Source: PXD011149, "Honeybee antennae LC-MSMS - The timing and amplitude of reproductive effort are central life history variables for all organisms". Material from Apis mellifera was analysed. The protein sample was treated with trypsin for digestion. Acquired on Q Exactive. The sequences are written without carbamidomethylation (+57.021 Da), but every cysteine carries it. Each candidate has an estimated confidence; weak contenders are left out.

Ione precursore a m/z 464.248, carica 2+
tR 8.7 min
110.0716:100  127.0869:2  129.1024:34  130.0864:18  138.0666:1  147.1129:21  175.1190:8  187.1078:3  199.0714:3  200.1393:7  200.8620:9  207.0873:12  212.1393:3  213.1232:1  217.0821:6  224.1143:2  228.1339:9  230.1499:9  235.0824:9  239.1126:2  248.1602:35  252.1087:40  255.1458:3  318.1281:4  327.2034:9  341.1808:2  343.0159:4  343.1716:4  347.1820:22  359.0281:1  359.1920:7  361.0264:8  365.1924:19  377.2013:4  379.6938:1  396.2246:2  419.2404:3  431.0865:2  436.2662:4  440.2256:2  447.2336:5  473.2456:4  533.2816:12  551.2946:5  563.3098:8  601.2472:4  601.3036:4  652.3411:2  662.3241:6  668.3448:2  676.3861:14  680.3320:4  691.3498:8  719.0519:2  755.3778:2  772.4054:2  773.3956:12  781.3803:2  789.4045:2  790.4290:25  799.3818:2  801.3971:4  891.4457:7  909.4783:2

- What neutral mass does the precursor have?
  That works out to 926.481 Da: (m/z − 1.00728) × 2.

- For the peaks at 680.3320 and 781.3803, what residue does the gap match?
  The gap equals 101.0483 and corresponds to threonine (T), which has a residue mass of 101.0477.

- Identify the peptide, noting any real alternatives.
  HNLVSETK (0.99)

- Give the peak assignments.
  110.0716  immonium H
252.1087  b2
248.1602  y2
129.1024  y1-H2O
790.4290  y7
347.1820  b3-H2O
147.1129  y1
365.1924  b3
130.0864  y1-NH3
676.3861  y6
773.3956  y7-NH3
533.2816  b5-H2O
230.1499  y2-H2O
327.2034  internal-NLV
235.0824  b2-NH3
228.1339  internal-NL
563.3098  y5
200.1393  internal-NL-CO
359.1920  y3-H2O
662.3241  b6-H2O
217.0821  internal-SE
551.2946  b5
447.2336  b4-NH3
680.3320  b6
318.1281  internal-SET
377.2013  y3
187.1078  internal-VS
199.0714  internal-SE-H2O
652.3411  a6
781.3803  b7
224.1143  a2

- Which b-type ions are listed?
  b2, b3, b5, b6 and b7.

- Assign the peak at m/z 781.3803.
  The ion b7 accounts for m/z 781.3803: the first 7 residues (HNLVSET), charge 1+.